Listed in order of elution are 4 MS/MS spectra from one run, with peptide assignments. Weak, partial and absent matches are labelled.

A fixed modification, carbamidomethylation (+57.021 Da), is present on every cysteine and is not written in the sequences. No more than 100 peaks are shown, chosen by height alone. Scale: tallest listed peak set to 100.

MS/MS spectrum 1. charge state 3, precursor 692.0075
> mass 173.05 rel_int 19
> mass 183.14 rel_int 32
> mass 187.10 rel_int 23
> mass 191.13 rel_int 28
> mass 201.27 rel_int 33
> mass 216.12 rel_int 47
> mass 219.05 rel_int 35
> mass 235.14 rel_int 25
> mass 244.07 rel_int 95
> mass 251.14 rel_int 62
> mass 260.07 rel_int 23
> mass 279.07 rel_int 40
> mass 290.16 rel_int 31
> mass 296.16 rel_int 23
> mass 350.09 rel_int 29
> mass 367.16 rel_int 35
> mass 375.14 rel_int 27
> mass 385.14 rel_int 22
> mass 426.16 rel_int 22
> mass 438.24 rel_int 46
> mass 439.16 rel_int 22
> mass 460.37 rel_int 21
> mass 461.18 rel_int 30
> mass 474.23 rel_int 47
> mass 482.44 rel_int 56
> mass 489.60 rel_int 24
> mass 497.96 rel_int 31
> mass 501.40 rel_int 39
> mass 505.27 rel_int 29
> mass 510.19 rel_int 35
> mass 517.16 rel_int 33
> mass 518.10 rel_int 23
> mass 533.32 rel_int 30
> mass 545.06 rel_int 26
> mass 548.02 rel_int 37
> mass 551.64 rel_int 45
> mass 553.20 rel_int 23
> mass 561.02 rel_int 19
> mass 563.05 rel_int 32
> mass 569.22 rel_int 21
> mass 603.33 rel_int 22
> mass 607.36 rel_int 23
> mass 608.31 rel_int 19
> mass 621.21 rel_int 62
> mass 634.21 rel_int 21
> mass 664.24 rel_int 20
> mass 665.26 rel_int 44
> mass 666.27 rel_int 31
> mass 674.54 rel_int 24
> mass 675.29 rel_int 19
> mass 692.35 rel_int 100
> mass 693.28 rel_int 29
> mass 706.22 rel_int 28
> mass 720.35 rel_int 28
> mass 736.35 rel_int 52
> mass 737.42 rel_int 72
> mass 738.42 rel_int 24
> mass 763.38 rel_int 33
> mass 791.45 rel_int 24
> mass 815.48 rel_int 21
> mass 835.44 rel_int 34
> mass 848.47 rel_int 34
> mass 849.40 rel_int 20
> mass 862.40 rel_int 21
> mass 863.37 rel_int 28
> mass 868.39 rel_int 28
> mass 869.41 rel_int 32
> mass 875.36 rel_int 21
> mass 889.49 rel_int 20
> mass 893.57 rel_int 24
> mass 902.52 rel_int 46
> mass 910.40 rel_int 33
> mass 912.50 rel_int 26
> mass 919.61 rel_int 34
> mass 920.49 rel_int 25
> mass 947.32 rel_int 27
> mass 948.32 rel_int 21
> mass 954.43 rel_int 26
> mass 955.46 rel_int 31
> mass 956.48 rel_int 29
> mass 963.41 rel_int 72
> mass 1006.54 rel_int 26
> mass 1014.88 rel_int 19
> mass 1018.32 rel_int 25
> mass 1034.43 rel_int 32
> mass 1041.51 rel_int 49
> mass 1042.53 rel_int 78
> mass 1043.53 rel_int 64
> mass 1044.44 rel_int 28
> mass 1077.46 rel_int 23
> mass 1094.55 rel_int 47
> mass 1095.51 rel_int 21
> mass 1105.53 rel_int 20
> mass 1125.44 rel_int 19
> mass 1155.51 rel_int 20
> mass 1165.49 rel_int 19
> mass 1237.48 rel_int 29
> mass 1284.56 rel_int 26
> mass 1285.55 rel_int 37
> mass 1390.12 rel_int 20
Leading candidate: VTIAQGYDALSSMAN[Deamidated]IAGYK
Conf.: highly likely
Other contenders: none found
Mods: deamidation on N15 | Precursor mass error: -3.9 ppm | Organism: Homo sapiens
What each peak is: b2-H2O at 183.14, b2 at 201.27, b3-H2O at 296.16, y3 at 367.16, b4 at 385.14, y4 at 438.24, b10²⁺ at 517.16, y5-H2O at 533.32, y7-NH3 at 720.35, y7 at 737.42, y7+i at 738.42, b8 at 848.47, b8+i at 849.40, y8 at 868.39, b9 at 919.61, b9+i at 920.49, y9 at 955.46, y10 at 1042.53, y10+i at 1043.53, y11 at 1155.51

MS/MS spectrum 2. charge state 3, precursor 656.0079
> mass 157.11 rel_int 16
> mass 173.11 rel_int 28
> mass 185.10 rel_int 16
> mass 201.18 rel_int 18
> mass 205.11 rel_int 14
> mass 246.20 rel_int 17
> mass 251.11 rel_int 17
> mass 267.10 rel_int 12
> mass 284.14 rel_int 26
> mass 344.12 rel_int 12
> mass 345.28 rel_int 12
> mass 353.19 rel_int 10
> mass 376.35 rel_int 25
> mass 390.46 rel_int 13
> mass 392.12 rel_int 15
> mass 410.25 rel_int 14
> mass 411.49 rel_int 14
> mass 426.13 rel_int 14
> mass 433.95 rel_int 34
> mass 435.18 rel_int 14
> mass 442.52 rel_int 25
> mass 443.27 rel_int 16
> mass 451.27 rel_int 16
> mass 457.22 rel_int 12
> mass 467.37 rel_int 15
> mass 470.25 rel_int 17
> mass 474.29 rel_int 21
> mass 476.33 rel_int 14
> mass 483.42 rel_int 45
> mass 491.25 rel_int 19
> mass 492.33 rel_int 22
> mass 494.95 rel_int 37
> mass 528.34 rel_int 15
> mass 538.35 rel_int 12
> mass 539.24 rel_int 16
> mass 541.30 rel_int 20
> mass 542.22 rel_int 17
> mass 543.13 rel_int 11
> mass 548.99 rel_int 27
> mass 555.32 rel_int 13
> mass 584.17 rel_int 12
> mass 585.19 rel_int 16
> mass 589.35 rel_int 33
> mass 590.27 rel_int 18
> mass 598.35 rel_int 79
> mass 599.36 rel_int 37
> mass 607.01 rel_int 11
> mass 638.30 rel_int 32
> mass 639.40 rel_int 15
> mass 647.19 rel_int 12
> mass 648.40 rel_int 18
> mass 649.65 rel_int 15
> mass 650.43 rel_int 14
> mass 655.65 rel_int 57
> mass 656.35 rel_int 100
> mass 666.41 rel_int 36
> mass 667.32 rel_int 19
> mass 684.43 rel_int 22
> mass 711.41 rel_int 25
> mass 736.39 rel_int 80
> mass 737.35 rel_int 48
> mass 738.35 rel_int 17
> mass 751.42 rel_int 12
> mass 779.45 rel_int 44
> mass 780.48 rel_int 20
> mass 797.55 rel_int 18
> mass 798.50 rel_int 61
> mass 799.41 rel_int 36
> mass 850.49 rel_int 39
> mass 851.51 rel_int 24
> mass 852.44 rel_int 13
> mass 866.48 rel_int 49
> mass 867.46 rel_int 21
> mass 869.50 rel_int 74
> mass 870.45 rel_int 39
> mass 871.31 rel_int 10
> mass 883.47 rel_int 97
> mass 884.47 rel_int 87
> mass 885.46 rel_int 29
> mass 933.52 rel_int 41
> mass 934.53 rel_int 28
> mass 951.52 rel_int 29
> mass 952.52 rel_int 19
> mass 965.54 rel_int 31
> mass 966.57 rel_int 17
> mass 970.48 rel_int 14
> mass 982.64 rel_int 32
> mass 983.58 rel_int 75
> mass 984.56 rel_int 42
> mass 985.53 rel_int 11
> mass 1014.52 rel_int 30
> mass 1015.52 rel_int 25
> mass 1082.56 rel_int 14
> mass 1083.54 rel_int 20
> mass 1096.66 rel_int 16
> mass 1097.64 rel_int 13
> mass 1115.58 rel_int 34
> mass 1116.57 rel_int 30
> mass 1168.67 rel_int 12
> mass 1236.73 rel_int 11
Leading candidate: SLLHSQLATMFFDEVVK picked at isotope +1
Conf.: highly likely
Other contenders: none found
Mods: none | Organism: Homo sapiens
What each peak is: a2 or y3²⁺ at 173.11, b2 at 201.18, y2 at 246.20, y3 at 345.28, b7²⁺ at 390.46, b4 at 451.27, y4 at 474.29, b9²⁺ at 476.33, b5 at 538.35, y5 at 589.35, b6-H2O at 648.40, b6 at 666.41, b6+i at 667.32, y6 at 736.39, y6+i at 737.35, a7 at 751.42, b7 at 779.45, b7+i at 780.48, b8 at 850.49, b8+i at 851.51, y7 at 883.47, b9 at 951.52, b9+i at 952.52, y8 at 1014.52, b10 at 1082.56, y9 at 1115.58, y9+i at 1116.57

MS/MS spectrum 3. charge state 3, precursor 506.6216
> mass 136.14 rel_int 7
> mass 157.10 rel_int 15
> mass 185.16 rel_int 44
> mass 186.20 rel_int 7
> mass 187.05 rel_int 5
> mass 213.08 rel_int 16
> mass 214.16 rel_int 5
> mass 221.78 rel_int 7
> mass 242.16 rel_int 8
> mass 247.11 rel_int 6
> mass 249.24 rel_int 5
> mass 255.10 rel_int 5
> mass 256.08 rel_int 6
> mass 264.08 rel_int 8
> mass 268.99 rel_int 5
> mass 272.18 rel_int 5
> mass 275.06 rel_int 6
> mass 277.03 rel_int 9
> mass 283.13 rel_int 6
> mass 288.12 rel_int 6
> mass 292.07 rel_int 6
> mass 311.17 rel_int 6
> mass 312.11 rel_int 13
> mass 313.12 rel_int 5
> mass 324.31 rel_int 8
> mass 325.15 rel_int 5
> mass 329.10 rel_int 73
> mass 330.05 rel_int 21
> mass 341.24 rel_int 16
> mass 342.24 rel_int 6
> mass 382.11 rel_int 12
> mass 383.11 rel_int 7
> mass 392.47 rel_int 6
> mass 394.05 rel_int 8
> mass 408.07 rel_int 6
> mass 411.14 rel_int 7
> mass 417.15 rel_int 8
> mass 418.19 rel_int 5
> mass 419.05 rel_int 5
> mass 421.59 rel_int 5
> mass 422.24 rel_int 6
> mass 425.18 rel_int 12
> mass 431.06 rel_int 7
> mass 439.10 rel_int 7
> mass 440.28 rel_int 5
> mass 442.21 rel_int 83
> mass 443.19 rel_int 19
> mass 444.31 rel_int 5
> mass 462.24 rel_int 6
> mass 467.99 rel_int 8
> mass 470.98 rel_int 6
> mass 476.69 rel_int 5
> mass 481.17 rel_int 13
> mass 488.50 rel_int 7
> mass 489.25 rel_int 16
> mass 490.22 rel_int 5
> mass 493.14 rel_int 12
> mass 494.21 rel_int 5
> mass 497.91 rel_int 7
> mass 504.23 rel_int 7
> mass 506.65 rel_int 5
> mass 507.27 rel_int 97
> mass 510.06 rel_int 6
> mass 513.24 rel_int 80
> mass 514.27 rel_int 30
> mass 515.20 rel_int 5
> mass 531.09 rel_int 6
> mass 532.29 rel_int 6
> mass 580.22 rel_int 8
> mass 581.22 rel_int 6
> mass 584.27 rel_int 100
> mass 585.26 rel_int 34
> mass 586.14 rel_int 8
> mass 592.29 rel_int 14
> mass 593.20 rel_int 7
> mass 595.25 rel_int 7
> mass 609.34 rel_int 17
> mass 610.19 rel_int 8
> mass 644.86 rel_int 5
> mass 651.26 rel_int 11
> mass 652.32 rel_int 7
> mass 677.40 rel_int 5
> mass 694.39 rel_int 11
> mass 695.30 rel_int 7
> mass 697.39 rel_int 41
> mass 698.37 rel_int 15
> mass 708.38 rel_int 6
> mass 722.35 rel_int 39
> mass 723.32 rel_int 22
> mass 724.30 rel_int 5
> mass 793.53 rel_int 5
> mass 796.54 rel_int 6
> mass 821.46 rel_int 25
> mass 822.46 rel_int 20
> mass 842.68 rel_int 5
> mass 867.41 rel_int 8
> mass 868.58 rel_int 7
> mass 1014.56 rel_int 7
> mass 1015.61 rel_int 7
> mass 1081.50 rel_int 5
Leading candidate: VIQYFAVIAAIGD[Dehydrated]R
Conf.: more likely than not
Other contenders: none found
What each peak is: immonium Y at 136.14, y1-H2O at 157.10, a2 at 185.16, b2 at 213.08, y2-NH3 at 255.10, y2 at 272.18, y3-NH3 at 312.11, y3 at 329.10, b3 at 341.24, y4-NH3 or y9-H2O²⁺ at 425.18, y4 at 442.21, y4+i at 443.19, b4 at 504.23, y5 at 513.24, y5+i at 514.27, y6 at 584.27, y6+i at 585.26, b5 at 651.26, a6 at 694.39, y7 at 697.39, y7+i at 698.37, b6 at 722.35, b6+i at 723.32, b7 at 821.46, y9 at 867.41, y10 at 1014.56

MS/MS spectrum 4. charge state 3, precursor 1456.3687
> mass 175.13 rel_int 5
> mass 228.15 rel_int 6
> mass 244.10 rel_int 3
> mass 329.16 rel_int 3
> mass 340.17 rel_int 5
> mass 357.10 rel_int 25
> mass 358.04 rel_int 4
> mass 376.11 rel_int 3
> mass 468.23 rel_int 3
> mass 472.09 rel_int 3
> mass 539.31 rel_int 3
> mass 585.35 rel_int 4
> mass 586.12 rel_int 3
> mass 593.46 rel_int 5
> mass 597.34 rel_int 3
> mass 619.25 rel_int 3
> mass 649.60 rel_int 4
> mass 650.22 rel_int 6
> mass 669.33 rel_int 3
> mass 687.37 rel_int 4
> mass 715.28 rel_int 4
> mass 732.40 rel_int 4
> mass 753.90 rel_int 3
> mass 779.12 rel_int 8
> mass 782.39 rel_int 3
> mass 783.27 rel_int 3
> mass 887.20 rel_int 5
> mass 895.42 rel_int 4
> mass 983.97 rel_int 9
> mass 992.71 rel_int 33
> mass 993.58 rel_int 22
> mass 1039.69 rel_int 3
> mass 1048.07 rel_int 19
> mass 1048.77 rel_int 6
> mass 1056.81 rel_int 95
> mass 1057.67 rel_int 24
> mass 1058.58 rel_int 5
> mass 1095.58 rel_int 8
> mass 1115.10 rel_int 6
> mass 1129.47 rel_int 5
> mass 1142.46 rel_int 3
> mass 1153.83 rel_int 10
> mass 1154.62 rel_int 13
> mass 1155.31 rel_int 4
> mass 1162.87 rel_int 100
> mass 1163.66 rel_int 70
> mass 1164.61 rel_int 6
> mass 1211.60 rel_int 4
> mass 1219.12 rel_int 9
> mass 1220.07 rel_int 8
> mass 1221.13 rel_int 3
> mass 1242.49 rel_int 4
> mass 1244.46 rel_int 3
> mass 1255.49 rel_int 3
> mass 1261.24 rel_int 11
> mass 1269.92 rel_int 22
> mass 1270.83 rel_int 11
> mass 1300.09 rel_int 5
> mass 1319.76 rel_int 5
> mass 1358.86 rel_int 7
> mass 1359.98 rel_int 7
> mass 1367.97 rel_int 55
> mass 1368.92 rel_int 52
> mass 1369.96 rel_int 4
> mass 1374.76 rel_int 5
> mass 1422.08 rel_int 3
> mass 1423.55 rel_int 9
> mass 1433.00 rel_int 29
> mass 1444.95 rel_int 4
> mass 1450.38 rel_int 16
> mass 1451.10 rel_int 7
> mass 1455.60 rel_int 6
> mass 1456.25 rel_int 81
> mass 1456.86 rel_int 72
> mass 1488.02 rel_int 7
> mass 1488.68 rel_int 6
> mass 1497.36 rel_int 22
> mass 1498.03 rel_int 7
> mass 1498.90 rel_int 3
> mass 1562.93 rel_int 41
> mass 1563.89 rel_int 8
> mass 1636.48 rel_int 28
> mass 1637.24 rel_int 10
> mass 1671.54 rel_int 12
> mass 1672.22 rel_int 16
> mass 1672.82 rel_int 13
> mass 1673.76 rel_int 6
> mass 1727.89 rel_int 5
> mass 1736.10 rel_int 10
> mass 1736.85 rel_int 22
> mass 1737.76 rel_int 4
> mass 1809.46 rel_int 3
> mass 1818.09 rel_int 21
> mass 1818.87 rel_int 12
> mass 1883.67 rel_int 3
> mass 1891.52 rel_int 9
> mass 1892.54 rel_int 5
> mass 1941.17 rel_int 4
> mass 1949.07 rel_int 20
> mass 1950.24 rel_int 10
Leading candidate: LNEIDFYEAFMEEPVTIPDKPN[Deamidated]SEEEIVNFVEEHRR picked at isotope +1
Conf.: more likely than not
Other contenders: LNEIDFYEAFMEEPVTIPDKPNSEEEIVN[Deamidated]FVEEHRR picked at isotope +1 [less likely]
Organism: Homo sapiens
What each peak is (top candidate): y1 at 175.13, b2 at 228.15, a3 at 329.16, b3-NH3 at 340.17, b3 at 357.10, b3+i at 358.04, y3 at 468.23, b5 at 585.35, y9²⁺ at 593.46, y4 at 597.34, b6-NH3 at 715.28, b6 at 732.40, y12²⁺ at 779.12, b7 at 895.42, y25-H2O³⁺ or y16²⁺ at 992.71, y17²⁺ at 1056.81, b9 at 1095.58, y19²⁺ at 1162.87, b10 at 1242.49, y21-H2O²⁺ or y31³⁺ at 1261.24, y21²⁺ at 1269.92, y22²⁺ at 1319.76, y23²⁺ at 1367.97, y24²⁺ at 1433.00, p-H2O³⁺ at 1450.38, y25²⁺ at 1497.36, y26²⁺ at 1562.93, y27²⁺ at 1636.48, y28²⁺ at 1672.22, y29²⁺ at 1736.10, y30²⁺ at 1818.09, y31²⁺ at 1891.52, y32²⁺ at 1949.07

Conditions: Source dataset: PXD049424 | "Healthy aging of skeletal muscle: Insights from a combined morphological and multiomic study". The sample material stems from Homo sapiens. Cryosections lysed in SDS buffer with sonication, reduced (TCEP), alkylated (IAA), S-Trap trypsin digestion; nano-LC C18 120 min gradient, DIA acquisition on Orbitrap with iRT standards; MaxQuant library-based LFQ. Conditions of this sample: material: skeletal muscle biopsy; clinical group: healthy (no neuromuscular disorder); extract: whole tissue protein lysate, tryptic digest. Enzyme used for proteolysis: trypsin. Measured on Orbitrap Fusion Lumos (HCD). The fragment scans are low resolution (about ±0.5 m/z).